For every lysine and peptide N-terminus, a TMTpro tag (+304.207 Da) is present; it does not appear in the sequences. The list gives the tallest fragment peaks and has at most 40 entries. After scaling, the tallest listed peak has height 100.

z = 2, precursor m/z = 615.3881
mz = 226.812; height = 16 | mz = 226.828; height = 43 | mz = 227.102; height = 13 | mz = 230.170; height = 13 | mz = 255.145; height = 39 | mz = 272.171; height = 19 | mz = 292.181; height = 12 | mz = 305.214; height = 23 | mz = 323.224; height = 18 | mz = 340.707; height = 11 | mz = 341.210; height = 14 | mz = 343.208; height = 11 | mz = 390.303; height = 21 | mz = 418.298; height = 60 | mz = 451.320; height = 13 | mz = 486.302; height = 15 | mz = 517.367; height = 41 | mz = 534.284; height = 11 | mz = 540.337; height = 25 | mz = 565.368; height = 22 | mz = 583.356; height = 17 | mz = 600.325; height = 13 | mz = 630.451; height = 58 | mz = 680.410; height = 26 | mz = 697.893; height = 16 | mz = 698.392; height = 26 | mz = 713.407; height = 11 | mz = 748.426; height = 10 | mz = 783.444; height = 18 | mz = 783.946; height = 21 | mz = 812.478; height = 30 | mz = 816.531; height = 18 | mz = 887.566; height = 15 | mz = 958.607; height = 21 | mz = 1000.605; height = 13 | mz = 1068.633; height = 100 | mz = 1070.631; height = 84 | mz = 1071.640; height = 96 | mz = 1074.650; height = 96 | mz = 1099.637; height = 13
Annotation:
y2: 272.171
y3: 343.208
y5: 600.325
y6: 713.407
y7: 812.478
b1: 418.298
b2: 517.367
b3: 630.451
b4: 816.531
b5: 887.566
b6: 958.607
y2-NH3: 255.145
a1: 390.303
cleaved tag: 305.214
Candidate sequences: {"IVIWAAPR": "confident"}
Modified residues: only the fixed ones
Elemental formula: C53[13C]7H97N13[15N]2O12
Mass error: -0.0 ppm
Share of listed intensity explained: 33%
Bond coverage: 6 of 7
Protein's organism: Bdellovibrio bacteriovorus
Measured neutral mass: 1228.762 Da

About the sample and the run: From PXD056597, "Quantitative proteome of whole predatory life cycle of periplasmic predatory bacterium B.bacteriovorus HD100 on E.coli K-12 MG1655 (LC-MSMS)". Sample: Bdellovibrio bacteriovorus HD100. Sample details: strain: HD100 and K-12 MG1655; material: cell pellet; genotype: wild type; medium: Ca/HEPES buffer. Enzymatic digestion was performed using trypsin. Acquisition was done on Orbitrap Fusion Lumos.